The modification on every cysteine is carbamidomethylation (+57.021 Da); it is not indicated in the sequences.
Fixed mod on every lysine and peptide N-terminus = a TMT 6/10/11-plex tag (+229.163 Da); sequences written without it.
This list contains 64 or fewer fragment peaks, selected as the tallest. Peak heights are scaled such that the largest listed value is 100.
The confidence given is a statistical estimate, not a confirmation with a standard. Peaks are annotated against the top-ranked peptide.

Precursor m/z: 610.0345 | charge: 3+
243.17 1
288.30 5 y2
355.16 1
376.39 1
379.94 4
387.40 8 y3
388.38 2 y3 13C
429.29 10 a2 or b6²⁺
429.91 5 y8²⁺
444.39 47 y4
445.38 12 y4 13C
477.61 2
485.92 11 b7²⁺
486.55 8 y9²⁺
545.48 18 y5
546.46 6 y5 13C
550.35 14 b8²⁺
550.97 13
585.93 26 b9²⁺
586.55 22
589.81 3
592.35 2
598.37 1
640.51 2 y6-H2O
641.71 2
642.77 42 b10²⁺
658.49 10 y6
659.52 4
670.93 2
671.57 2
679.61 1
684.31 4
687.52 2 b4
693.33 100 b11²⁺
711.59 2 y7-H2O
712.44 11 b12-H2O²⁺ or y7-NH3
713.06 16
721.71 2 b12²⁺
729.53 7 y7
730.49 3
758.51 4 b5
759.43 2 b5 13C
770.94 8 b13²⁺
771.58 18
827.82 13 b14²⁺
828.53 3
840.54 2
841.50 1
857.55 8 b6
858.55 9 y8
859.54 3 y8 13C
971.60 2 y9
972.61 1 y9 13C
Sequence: QVVMAVLEALTGVLR
Reliability: confident
Chemical formula: C79[13C]4H147N20[15N]O22S
Calculated monoisotopic mass: 1827.0855 Da
Error: -2.1 ppm
Share of listed intensity explained: 79%
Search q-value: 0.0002
Protein match: Importin-4 (IPO4, Q8TEX9)
Protein positions: 766-780
Neutral mass: 1827.082 Da

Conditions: The sample comes from Homo sapiens. Protein cleavage by trypsin. Acquisition details: instrument Orbitrap Fusion Lumos, fragmentation CID. Fragment tolerance: 0.5 m/z.